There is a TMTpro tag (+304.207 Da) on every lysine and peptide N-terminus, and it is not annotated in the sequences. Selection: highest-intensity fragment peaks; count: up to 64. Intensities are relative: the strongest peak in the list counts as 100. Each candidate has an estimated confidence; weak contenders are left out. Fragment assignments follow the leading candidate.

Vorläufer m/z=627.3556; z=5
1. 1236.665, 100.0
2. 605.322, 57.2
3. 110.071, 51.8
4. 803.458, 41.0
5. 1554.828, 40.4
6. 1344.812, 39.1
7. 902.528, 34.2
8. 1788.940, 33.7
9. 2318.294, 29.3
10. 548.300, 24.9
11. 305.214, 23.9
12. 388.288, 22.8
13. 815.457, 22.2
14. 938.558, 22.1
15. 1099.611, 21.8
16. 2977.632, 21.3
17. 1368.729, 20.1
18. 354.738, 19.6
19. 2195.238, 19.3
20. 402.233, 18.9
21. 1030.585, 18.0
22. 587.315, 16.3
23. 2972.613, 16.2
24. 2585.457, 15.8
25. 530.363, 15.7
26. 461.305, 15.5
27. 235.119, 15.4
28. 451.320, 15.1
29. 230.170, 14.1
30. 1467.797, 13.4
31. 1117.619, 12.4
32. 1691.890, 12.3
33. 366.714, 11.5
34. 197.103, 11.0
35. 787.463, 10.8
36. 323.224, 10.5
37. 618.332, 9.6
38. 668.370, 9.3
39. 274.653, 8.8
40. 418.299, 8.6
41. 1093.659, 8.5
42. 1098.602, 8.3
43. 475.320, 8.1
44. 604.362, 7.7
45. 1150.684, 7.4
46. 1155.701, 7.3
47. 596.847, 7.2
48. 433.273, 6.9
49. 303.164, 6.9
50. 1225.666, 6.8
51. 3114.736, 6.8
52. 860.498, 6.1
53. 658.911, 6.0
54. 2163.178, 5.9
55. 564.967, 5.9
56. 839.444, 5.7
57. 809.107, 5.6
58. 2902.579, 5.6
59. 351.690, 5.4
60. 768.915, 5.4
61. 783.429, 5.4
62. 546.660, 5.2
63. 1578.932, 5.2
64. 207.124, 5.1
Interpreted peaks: 451.320 = y(1), 354.738 = y(3)²⁺, 938.558 = y(5), 1368.729 = y(9), 1467.797 = y(10), 1554.828 = y(11), 1691.890 = y(12), 1788.940 = y(13), 2318.294 = y(15), 2585.457 = y(18), 433.273 = b(1), 548.300 = b(2), 605.322 = b(3), 815.457 = b(5), 1344.812 = b(7), 1578.932 = b(9), 809.107 = b(17)³⁺, 768.915 = y(11)-H2O²⁺, 587.315 = b(3)-H2O, 787.463 = a(5), 207.124 = int PH-CO, 235.119 = int PH, 530.363 = int PK, 110.071 = immonium H, 305.214 = whole tag
Sequence: QDGPLPKPHSVSLN[Deamidated]DTETRK
Posterior probability: 90%
Mods: deamidation on N14; Chemical formula: C118[13C]21H229N31[15N]6O43; Monoisotopic mass: 3131.7397 Da; Species: Mus musculus; Observed mass: 3131.742 Da

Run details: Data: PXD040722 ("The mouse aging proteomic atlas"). The material is from Mus musculus. Conditions of this sample: strain: C57BL/6J; genotype: wild type; mixed in run: ages 6, 15, 24 and 30 months. Digestion protease: trypsin. Data were collected on Orbitrap Fusion Lumos.